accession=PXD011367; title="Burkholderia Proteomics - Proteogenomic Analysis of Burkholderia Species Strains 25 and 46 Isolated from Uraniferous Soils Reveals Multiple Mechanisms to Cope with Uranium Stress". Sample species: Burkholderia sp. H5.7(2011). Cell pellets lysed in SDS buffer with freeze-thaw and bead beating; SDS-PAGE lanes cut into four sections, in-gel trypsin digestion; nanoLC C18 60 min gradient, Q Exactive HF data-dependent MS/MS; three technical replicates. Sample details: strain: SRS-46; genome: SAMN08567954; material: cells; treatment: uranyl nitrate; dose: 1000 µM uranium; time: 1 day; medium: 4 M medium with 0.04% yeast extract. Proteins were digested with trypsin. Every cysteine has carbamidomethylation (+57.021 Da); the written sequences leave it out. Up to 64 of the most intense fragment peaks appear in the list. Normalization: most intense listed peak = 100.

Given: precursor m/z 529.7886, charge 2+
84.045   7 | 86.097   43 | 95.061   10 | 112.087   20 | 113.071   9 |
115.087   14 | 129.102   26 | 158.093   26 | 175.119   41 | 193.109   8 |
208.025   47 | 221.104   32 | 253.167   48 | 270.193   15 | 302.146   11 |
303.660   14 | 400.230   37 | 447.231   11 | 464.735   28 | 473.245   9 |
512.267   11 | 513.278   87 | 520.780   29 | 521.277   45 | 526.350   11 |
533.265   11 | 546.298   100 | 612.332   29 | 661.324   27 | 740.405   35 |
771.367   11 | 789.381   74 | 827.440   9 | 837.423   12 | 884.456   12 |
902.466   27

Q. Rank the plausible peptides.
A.
* LRQDVQSGR: 0.99

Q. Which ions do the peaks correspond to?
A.
m/z 84.05: immonium Q-NH3
m/z 86.10: immonium L/I
m/z 112.09: immonium R-NH3
m/z 158.09: y1-NH3
m/z 175.12: y1
m/z 253.17: b2-NH3
m/z 270.19: b2
m/z 302.15: y3-NH3
m/z 447.23: y4
m/z 464.74: y8-NH3 2+
m/z 473.25: y8 2+
m/z 513.28: b4
m/z 520.78: precursor-H2O 2+
m/z 521.28: precursor-NH3 2+
m/z 546.30: y5
m/z 661.32: y6
m/z 740.41: b6
m/z 771.37: y7-H2O
m/z 789.38: y7
m/z 827.44: b7
m/z 884.46: b8